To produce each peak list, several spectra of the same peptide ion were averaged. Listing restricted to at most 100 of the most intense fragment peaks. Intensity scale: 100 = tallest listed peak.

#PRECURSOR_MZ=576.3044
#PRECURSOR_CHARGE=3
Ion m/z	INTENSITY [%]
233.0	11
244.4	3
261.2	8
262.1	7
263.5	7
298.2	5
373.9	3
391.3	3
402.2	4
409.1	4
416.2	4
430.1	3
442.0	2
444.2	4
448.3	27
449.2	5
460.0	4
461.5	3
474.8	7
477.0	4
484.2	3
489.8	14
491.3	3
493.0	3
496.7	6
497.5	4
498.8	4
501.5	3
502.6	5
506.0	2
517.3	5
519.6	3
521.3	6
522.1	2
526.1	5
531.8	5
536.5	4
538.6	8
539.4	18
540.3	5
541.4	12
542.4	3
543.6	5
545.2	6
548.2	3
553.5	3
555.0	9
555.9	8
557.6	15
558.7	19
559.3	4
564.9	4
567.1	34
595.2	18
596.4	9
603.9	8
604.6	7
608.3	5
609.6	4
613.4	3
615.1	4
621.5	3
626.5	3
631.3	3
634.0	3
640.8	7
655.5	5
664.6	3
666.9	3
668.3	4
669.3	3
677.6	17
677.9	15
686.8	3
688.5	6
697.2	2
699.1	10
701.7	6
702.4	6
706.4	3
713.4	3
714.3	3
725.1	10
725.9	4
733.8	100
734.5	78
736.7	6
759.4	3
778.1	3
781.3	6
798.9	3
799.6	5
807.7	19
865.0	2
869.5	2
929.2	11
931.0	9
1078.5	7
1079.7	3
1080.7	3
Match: LFLM(+15.99)KPLSWFGESR
Estimated confidence: near certain, 99%
Other possibilities: none
Modifications: oxidation on M4
Chemical formula: C82H123N19O20S
Theoretical neutral mass: 1725.8912 Da
Matched intensity: 35%
Bonds covered: 8 of 13
From protein: Uncharacterized protein C663.15c (SPCC663.15c, O74521)
Position in protein: 288-301
Stretches of unproven order: P6-S8, G11-R14
Peak assignments: 261.2: b2; 448.3: y4; 449.2: y4 M+1; 489.8: y12³⁺; 521.3: b4; 538.6: y13³⁺; 567.1: b9²⁺; 595.2: y5; 603.9: y10²⁺; 677.6: y11²⁺; 733.8: y12²⁺ or b12²⁺; 781.3: y6; 807.7: y13²⁺; 1078.5: y9; 1079.7: y9 M+1

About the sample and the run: Origin (species): Schizosaccharomyces pombe. Precursor fragmentation: CID. The fragment scans are low resolution (about ±0.5 m/z).